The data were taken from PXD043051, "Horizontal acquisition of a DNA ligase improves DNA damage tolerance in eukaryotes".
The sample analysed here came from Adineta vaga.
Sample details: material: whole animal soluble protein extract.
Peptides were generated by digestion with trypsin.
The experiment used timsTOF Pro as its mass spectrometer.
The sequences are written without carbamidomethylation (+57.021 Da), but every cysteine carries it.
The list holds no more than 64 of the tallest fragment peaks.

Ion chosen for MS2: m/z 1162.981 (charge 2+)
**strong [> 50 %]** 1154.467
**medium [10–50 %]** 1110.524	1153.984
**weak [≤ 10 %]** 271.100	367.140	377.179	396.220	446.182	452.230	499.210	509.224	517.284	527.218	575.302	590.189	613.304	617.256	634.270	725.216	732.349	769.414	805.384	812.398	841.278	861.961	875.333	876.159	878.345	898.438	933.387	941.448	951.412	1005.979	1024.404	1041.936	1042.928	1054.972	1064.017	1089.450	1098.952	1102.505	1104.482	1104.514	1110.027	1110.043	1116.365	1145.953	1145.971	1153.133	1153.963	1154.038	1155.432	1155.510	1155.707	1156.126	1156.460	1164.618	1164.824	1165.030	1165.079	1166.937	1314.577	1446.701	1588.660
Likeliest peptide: QNHEDNHWCYENFVNYR - highly likely, 90%
PTMs: only the fixed ones
Monoisotopic mass: 2323.9454 Da
Matched intensity: 36%
Neutral mass: 2323.947 Da
Residues whose order the peaks leave open: H3-H7, W8-C9, N12-V14, N15-R17
Peak assignments: 452.230 y3 +NYR, 812.398 y6 +NFV, 941.448 y7 +E, 1104.514 y8 +Y, 1041.936 y15++, 1098.952 y16++ +N, 875.333 b7, 1153.984 precursor-H2O++, 1154.467 precursor-NH3++